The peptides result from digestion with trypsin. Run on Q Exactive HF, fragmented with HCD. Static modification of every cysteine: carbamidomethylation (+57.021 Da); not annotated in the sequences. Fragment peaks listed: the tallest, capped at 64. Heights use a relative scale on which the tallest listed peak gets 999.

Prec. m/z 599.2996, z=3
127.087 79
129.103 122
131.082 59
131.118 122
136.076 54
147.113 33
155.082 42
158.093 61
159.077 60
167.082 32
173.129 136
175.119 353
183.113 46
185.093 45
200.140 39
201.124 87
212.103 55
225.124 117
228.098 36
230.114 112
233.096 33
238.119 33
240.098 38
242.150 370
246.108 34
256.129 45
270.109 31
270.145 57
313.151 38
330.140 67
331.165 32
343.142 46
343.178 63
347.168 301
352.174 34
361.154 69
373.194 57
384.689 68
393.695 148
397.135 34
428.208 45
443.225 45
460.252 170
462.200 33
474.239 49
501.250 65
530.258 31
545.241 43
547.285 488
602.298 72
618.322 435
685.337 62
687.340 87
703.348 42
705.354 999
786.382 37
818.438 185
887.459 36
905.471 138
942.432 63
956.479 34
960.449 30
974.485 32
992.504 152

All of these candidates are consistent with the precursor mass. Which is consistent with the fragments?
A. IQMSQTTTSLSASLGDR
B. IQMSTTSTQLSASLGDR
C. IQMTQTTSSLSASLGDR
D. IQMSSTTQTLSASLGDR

C: IQMTQTTSSLSASLGDR.

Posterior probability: 0.99
Fragment ions:
131.082 → int SA-CO
158.093 → y1-NH3
159.077 → int SA
173.129 → int SL-CO
175.119 → y1
183.113 → int SL-H2O
201.124 → int SL
212.103 → int TQ-H2O
225.124 → b2-NH3
228.098 → int SAS-H2O
230.114 → int TQ
233.096 → int MT
242.150 → b2
246.108 → int SAS
330.140 → y3-NH3
343.142 → int QMT-H2O
347.168 → y3
361.154 → int QMT
373.194 → b3
443.225 → y4-NH3
460.252 → y4
462.200 → int MTQT
474.239 → b4
530.258 → y5-NH3
547.285 → y5
602.298 → b5
618.322 → y6
685.337 → b6-H2O
687.340 → y7-H2O
703.348 → b6
705.354 → y7
786.382 → b7-H2O
818.438 → y8
887.459 → y9-H2O
905.471 → y9
960.449 → b9-H2O
974.485 → y10-H2O
992.504 → y10